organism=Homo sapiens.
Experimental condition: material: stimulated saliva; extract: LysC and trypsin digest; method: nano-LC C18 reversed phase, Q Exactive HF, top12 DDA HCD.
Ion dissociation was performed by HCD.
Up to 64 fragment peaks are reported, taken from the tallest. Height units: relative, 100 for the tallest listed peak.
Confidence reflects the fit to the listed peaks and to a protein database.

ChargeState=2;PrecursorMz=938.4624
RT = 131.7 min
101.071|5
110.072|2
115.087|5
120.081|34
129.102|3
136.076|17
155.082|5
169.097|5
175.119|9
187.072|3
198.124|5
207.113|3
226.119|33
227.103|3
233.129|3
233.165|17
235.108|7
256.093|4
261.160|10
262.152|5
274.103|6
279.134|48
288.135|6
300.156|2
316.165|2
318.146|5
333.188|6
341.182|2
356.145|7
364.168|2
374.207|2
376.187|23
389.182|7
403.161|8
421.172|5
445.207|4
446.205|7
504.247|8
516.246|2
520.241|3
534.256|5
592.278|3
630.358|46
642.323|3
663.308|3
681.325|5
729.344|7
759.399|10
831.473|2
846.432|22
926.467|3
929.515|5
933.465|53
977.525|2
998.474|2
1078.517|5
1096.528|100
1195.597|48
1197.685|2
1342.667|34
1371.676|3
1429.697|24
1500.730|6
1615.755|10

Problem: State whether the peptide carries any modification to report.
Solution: Nope.

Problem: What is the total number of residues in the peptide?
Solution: Residue count: 17.

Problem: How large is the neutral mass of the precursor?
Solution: Computed: 1874.910 Da. Method: (m/z − 1.00728) × 2.

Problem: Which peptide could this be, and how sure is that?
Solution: FLDASFVYSSEPSLASR
Est. probability: 0.99

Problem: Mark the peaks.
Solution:
| m/z | ion |
|---|---|
| 120.081 | Imm-F |
| 136.076 | Imm-Y |
| 175.119 | y1 |
| 187.072 | internal-DA |
| 207.113 | internal-SF-CO |
| 227.103 | internal-EP |
| 233.165 | a2 |
| 235.108 | internal-SF |
| 256.093 | internal-DAS-H2O |
| 261.160 | b2 |
| 262.152 | y2 |
| 274.103 | internal-DAS |
| 300.156 | internal-LDA |
| 316.165 | y3-NH3 |
| 333.188 | y3 |
| 376.187 | b3 |
| 421.172 | internal-DASF |
| 516.246 | b5-H2O |
| 534.256 | b5 |
| 630.358 | y6 |
| 663.308 | b6-H2O |
| 681.325 | b6 |
| 759.399 | y7 |
| 846.432 | y8 |
| 933.465 | y9 |
| 1078.517 | y10-H2O |
| 1096.528 | y10 |
| 1195.597 | y11 |
| 1342.667 | y12 |
| 1429.697 | y13 |
| 1500.730 | y14 |
| 1615.755 | y15 |

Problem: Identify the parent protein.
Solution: Lactoperoxidase (LPO, P22079), residues 303 to 319.

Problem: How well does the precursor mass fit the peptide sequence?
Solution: Since the calculated m/z is 938.4598, the error works out to +2.8 ppm.

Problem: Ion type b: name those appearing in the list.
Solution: b2, b3, b5 and b6.

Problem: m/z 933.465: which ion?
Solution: Ion y9 is the peak at m/z 933.465: the last 9 residues (SSEPSLASR), charge 1+.